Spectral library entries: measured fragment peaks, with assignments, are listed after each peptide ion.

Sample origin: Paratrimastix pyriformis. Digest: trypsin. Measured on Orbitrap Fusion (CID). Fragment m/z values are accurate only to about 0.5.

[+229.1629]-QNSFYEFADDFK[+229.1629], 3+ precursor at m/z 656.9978
#1 376.26/1.00 [y1+]
#2 377.30/0.19 [y1+ isotope]
#3 449.09/0.21
#4 504.25/0.13
#5 510.29/0.18
#6 523.23/0.50 [y2+]
#7 524.23/0.24 [y2+ isotope]
#8 526.91/0.26
#9 546.27/0.19
#10 555.25/0.22
#11 562.41/0.21
#12 564.62/0.47
#13 565.40/0.14
#14 573.56/0.62 [b7++]
#15 598.27/0.20
#16 602.35/0.29
#17 608.70/0.67 [b8++]
#18 609.35/0.67
#19 617.04/0.14
#20 632.49/0.17 [y8++]
#21 638.52/0.36 [y3+]
#22 639.70/0.22
#23 641.42/0.29
#24 645.56/0.19
#25 648.43/0.22
#26 668.19/0.17
#27 706.28/0.17 [b4+ or y9++]
#28 710.49/0.13
#29 712.68/0.49
#30 723.68/0.17 [b10++]
#31 724.54/0.59
#32 753.37/0.48 [y4+]
#33 754.30/0.32
#34 797.18/0.28
#35 797.93/0.63
#36 805.79/0.31
#37 824.46/0.13 [y5+]
#38 846.51/0.21
#39 998.45/0.39 [b6+]
#40 999.64/0.26 [b6+ isotope]
Estimated probability: 99%